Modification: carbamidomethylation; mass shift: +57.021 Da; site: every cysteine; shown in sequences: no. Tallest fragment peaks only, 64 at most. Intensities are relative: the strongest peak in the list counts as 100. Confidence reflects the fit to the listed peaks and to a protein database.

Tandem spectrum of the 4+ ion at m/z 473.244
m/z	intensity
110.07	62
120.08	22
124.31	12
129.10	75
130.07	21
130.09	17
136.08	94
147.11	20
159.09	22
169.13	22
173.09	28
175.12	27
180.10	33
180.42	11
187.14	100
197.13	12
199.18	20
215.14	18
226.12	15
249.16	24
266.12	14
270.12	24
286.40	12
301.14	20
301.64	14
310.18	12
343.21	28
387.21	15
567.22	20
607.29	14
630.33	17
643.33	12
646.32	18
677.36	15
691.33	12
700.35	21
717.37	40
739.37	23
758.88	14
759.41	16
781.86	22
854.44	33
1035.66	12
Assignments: 175.12 is y_1 +R; 343.21 is y_3 +PA; 630.33 is y_5 +WT; 717.37 is y_6 +S; 854.44 is y_7 +H; 700.35 is y_12(2+); 781.86 is y_13(2+) +Y; 215.14 is b_2 +TL; 691.33 is y_12-H2O(2+); 197.13 is b_2-H2O; 187.14 is a_2; 110.07 is imm H; 136.08 is imm Y; 159.09 is imm W
First choice: TLIYDTSNKHSWTPAR (secure, 99%)
Bonds covered: 8 of 15 | Species: Homo sapiens | Measured neutral mass: 1888.947 Da | Order not fixed by the main ion series: T1-L2, D5-K9, W12-T13, P14-A15

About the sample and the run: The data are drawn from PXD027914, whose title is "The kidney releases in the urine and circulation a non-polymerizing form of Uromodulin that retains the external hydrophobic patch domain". Biological source: Homo sapiens. Sample conditions: material: urine; method: Orbitrap Exploris 480, FAIMS 3 compensation voltages, 180 min gradient. Peptides were produced with trypsin as the protease. Fragmentation method: HCD.